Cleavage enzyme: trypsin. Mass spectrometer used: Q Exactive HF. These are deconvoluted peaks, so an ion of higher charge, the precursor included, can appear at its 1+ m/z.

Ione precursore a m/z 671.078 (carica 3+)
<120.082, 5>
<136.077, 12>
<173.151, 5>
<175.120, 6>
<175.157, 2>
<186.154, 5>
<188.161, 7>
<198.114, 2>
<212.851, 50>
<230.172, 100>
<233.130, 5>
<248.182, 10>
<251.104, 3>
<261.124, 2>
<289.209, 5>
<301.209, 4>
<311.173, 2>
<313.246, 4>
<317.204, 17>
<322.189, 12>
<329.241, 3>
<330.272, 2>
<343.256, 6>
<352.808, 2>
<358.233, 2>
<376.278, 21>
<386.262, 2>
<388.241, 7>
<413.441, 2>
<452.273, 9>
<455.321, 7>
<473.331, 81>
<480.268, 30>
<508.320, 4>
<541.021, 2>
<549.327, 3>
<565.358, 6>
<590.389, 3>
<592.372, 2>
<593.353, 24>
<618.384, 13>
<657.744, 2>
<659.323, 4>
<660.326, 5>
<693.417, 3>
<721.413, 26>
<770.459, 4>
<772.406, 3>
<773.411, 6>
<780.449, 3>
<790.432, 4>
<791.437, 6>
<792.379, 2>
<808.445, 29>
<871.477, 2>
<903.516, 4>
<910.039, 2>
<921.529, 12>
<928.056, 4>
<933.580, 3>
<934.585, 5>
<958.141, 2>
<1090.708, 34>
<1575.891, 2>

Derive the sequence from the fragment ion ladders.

Neutral mass 2010.212 Da (precursor m/z 671.078, 3+).

Reading from the C-terminal end, the y series starts at water plus a proton (19.018):
y1 376.278: +357.260 = K(+229.16)
y2 473.331: +97.053 = P
y ion 1090.708: +617.377 = a gap (residues unknown)
Mass difference, last y ion to MH+: 920.51 = a gap (residues unknown)

The b series is read from the N-terminus and starts from a proton (1.007):
b1 317.204: +316.197 = S with the terminal +229.16
b2 480.268: +163.064 = Y
b3 593.353: +113.085 = L/I
b4 721.413: +128.060 = Q
b5 808.445: +87.032 = S
b6 921.529: +113.084 = L/I

Together the steps give [TMT6plex]-SYLQSL[gap 617.377]PK[TMT6plex], with each open stretch written as its mass. L is written for L/I.

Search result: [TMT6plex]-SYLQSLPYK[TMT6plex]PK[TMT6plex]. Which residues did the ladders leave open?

The gap of 617.377 is PYK[TMT6plex], calculated 617.374.
The peptide's calculated mass is 2010.212 Da.

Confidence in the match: 0.99
Fragment matches:
| m/z | ion |
|---|---|
| 136.077 | imm. Y |
| 230.172 | cleaved tag |
| 233.130 | int. PY-28 |
| 261.124 | int. PY |
| 289.209 | a1 |
| 317.204 | b1 |
| 376.278 | y1 |
| 452.273 | a2 |
| 455.321 | y2-18 |
| 473.331 | y2 |
| 480.268 | b2 |
| 565.358 | a3 |
| 593.353 | b3 |
| 618.384 | int. PYK[TMT6plex] |
| 693.417 | a4 |
| 721.413 | b4 |
| 780.449 | a5 |
| 790.432 | b5-18 |
| 808.445 | b5 |
| 903.516 | b6-18 |
| 921.529 | b6 |
| 1090.708 | y5 |